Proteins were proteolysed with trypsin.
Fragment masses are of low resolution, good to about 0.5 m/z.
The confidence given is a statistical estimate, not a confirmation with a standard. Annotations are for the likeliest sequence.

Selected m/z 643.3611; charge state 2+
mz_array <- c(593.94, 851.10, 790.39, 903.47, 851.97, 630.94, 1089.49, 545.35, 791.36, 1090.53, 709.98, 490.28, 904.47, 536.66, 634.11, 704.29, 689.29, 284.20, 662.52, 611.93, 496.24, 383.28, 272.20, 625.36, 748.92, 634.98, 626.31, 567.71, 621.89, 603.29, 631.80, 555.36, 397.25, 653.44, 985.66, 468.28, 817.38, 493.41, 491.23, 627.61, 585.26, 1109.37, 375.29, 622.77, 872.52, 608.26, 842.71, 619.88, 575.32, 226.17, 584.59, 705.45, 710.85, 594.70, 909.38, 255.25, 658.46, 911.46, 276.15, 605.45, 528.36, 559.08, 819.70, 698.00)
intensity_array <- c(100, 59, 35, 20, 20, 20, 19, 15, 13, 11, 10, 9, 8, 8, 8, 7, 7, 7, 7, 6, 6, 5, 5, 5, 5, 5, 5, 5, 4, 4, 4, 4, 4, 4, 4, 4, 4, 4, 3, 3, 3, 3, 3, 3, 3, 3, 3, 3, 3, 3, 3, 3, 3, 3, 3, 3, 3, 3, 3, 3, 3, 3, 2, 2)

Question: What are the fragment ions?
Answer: y2 = 276.15, y3 = 375.29, b3 = 383.28, a4 = 468.28, b4 = 496.24, y9^2 = 545.35, y5 = 575.32, y10^2 = 593.94, y6 = 689.29, y7 = 790.39, y7 13C = 791.36, y8 = 903.47, y8 13C = 904.47, b8 = 911.46, y9 = 1089.49, y9 13C = 1090.53

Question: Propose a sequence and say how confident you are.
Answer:
1. VPWITNSLVEK (confidence 0.99)